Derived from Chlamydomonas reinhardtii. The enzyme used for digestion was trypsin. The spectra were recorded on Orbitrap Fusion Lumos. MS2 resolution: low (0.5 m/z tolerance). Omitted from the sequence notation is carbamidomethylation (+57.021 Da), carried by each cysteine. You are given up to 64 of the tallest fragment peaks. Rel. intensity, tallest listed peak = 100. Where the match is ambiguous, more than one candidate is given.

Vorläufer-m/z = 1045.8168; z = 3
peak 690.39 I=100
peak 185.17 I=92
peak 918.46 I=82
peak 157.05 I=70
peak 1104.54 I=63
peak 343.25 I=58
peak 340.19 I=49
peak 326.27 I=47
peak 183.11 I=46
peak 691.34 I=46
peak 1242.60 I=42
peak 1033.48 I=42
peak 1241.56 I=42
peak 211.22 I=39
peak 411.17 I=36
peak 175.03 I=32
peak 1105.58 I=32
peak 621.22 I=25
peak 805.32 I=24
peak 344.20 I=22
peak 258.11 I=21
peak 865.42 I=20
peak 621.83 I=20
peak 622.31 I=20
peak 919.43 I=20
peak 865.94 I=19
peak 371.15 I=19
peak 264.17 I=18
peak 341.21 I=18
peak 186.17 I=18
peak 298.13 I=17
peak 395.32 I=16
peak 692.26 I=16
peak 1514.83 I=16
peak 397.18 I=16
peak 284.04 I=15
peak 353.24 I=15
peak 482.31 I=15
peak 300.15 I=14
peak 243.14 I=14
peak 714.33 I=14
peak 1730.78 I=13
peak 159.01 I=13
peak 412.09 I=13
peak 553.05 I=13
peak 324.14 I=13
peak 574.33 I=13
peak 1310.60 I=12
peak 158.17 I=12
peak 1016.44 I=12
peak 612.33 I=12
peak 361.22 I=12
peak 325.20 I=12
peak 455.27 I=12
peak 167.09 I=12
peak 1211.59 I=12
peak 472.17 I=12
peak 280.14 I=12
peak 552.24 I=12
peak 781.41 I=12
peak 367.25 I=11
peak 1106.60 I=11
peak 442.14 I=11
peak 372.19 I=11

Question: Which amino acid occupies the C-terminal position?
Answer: Arginine, symbol R.

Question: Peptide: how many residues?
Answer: Peptide length = 29 residues.

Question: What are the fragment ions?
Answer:
* 175.03 = y1+ +R
* 343.25 = y3+ +PA
* 472.17 = y4+ +E
* 690.39 = y6+ +AF
* 805.32 = y7+ +D
* 918.46 = y8+ +L
* 1033.48 = y9+ +D
* 1104.54 = y10+ +A
* 553.05 = y10++
* 1241.56 = y11+ +H
* 621.22 = y11++
* 714.33 = y12++ +W
* 1514.83 = y13+ +S
* 865.42 = y16++ +AGS
* 1242.60 = y22++
* 185.17 = b2+ +IA
* 371.15 = b4+ +AD
* 455.27 = y4-NH3+
* 167.09 = b2-H2O+
* 353.24 = b4-H2O+
* 157.05 = a2+ or y1-H2O+
* 1016.44 = b19++ or y9-NH3+
* 159.01 = imm(W)
* 691.34 = y6+ isotope
* 919.43 = y8+ isotope
* 1105.58 = y10+ isotope

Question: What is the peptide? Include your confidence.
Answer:
#1 IAADPSPLEAYYDAGSSWHADLDAFEPAR - 99%